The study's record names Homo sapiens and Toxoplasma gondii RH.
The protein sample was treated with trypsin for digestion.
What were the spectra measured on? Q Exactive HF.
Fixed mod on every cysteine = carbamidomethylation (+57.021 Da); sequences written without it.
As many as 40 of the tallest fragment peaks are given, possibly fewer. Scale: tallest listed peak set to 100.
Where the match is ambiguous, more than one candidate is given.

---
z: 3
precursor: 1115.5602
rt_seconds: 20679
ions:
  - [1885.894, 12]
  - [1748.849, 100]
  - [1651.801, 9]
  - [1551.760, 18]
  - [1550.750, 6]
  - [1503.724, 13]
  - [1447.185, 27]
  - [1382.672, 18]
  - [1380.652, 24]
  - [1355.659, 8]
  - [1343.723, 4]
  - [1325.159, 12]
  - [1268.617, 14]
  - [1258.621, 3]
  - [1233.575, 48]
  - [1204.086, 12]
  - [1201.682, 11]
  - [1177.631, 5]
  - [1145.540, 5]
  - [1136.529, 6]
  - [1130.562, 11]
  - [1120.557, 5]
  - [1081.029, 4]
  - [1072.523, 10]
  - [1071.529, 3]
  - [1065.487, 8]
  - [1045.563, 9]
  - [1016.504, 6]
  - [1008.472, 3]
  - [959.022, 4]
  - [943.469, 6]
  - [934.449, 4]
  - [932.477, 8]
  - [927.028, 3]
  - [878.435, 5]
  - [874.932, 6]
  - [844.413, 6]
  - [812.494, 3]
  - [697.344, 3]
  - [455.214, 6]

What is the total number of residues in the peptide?
Length: 30 residues.

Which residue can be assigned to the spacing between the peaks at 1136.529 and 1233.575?
Taking the difference yields 97.046, in agreement with proline (P), residue mass 97.053.

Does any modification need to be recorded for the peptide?
Modifications to report: none.

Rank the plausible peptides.
AGLPLEDLEFVQFHPTGIFPAGCLITEGCR
Confidence in the match: near certain, 99%
Other candidates: none

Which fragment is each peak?
1748.849: y16 | 1233.575: y11 | 1447.185: y25++ | 1380.652: y12 | 1382.672: y24++ | 1268.617: y22++ | 1503.724: y26++ | 1204.086: y21++ | 1325.159: y23++ | 1885.894: y17 | 1130.562: y20++ | 1072.523: y19-NH3++ | 1651.801: y15 | 1065.487: y9 | 1550.750: y14 | 943.469: y17++ | 1136.529: y10 | 455.214: int(PLED) | 874.932: y16++ | 934.449: y17-H2O++ | 1081.029: y19++ | 1008.472: y8 | 697.344: int(PLEDLE)

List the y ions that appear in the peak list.
y8, y9, y10, y11, y12, y14, y15, y16, y17, y19, y20, y21, y22, y23, y24, y25 and y26.

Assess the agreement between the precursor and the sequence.
The mass error is +6.5 ppm, as the calculated m/z is 1115.5529.